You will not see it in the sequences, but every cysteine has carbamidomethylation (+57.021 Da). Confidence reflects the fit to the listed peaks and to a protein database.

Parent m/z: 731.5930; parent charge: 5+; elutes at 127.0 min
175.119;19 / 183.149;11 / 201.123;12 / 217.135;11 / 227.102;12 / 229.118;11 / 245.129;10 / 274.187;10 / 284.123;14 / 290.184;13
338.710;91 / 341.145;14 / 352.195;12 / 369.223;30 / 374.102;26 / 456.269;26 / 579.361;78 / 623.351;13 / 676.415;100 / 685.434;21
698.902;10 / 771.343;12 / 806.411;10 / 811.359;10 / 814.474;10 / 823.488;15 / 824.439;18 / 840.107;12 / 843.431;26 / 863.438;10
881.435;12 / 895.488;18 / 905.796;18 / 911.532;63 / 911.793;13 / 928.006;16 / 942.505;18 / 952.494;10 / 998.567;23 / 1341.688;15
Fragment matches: 175.12 y1 | 369.22 y3 | 579.36 y5 | 290.18 y5^2 | 676.42 y6 | 338.71 y6^2 | 823.49 y7 | 771.34 b7 | 1341.69 b13 | 863.44 b25^3 | 352.20 y3-NH3 | 952.49 b18-H2O^2 | 201.12 internal VE-CO | 217.14 internal FP-CO | 229.12 internal VE | 245.13 internal FP
Best match: RADEAPMITLATAHPAKFPAAVEQASGVFPPLPPR
ID confidence: toss-up
Measured neutral mass: 3652.929 Da

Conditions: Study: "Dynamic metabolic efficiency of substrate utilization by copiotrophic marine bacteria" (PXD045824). Species listed for the study: Alteromonas macleodii and Ruegeria pomeroyi DSS-3. The sample: strain: DSS-3; material: cells; medium: glucose + acetate. Proteolysis was carried out with trypsin. Acquired on Orbitrap Fusion.